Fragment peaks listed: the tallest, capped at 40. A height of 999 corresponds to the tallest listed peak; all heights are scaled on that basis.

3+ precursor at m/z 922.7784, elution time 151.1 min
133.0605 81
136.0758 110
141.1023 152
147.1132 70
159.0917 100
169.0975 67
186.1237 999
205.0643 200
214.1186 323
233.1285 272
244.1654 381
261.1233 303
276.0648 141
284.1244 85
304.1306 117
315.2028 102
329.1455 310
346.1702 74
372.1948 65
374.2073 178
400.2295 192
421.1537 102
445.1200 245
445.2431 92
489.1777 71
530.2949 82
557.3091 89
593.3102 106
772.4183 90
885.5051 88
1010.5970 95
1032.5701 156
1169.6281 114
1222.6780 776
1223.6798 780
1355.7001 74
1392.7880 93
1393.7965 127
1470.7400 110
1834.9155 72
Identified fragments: 147.11: y1 +K, 244.17: y2 +P, 315.20: y3 +A, 530.29: y5 +SQ, 772.42: y7 +LE, 885.51: y8 +L, 1032.57: y9 +F, 1169.63: y10 +H, 1355.70: y11 +W, 1470.74: y12 +D, 214.12: b2 +[Carbamidomethyl]-GV, 329.15: b3 +D, 489.18: b4 +C[Carbamidomethyl], 186.12: a2, 141.10: int. AP-CO, 169.10: int. AP, 233.13: int. PY-CO, 261.12: int. PY, 276.06: int. DC[Carbamidomethyl], 374.21: int. PYL, 421.15: int. C[Carbamidomethyl]PY, 445.24: int. PYLA, 136.08: imm. Y, 159.09: imm. W
Peptide: [Carbamidomethyl]-GVDC[Carbamidomethyl]PYLATYVDWHFLLESQAPK (70%)

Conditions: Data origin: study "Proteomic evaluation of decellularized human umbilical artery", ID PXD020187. The biological material was derived from Homo sapiens. Conditions of this sample: material: umbilical artery; treatment: native (not decellularized). Proteins were cut into peptides with trypsin. Measured on LTQ (HCD).